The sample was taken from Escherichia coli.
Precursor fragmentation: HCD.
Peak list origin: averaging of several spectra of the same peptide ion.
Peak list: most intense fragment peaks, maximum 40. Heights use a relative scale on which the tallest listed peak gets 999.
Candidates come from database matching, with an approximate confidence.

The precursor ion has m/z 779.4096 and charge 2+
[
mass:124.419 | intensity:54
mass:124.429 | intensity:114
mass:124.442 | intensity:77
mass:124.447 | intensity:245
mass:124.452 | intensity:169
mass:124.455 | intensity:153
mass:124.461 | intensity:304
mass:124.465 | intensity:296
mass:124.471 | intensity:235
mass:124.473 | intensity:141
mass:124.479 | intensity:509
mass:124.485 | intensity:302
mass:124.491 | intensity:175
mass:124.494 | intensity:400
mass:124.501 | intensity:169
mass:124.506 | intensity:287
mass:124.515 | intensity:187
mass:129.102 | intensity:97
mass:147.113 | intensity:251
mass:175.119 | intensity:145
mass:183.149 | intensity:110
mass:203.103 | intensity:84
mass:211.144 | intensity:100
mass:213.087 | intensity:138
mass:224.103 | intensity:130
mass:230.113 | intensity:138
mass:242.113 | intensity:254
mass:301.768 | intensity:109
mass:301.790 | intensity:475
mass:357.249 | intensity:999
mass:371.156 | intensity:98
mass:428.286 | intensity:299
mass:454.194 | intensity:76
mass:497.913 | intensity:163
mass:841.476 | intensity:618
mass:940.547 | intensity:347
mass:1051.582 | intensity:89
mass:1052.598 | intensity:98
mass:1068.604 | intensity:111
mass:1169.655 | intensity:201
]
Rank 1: ASTETQVGNELAPLK
Match confidence: 99%
Modified residues: none
Source protein: High-affinity zinc uptake system protein ZnuA (znuA, P39172)
Residues: 185-199
Peak assignments:
[
mass:124.419 | intensity:54 | ann:unassigned
mass:124.429 | intensity:114 | ann:unassigned
mass:124.442 | intensity:77 | ann:unassigned
mass:124.447 | intensity:245 | ann:unassigned
mass:124.452 | intensity:169 | ann:unassigned
mass:124.455 | intensity:153 | ann:unassigned
mass:124.461 | intensity:304 | ann:unassigned
mass:124.465 | intensity:296 | ann:unassigned
mass:124.471 | intensity:235 | ann:unassigned
mass:124.473 | intensity:141 | ann:unassigned
mass:124.479 | intensity:509 | ann:unassigned
mass:124.485 | intensity:302 | ann:unassigned
mass:124.491 | intensity:175 | ann:unassigned
mass:124.494 | intensity:400 | ann:unassigned
mass:124.501 | intensity:169 | ann:unassigned
mass:124.506 | intensity:287 | ann:unassigned
mass:124.515 | intensity:187 | ann:unassigned
mass:129.102 | intensity:97 | ann:y1-18
mass:147.113 | intensity:251 | ann:y1
mass:175.119 | intensity:145 | ann:unassigned
mass:183.149 | intensity:110 | ann:unassigned
mass:203.103 | intensity:84 | ann:unassigned
mass:211.144 | intensity:100 | ann:unassigned
mass:213.087 | intensity:138 | ann:unassigned
mass:224.103 | intensity:130 | ann:unassigned
mass:230.113 | intensity:138 | ann:unassigned
mass:242.113 | intensity:254 | ann:b3-18
mass:301.768 | intensity:109 | ann:unassigned
mass:301.790 | intensity:475 | ann:unassigned
mass:357.249 | intensity:999 | ann:y3
mass:371.156 | intensity:98 | ann:b4-18
mass:428.286 | intensity:299 | ann:y4
mass:454.194 | intensity:76 | ann:unassigned
mass:497.913 | intensity:163 | ann:unassigned
mass:841.476 | intensity:618 | ann:y8
mass:940.547 | intensity:347 | ann:y9
mass:1051.582 | intensity:89 | ann:y10-17
mass:1052.598 | intensity:98 | ann:y10-17 13C
mass:1068.604 | intensity:111 | ann:y10
mass:1169.655 | intensity:201 | ann:y11
]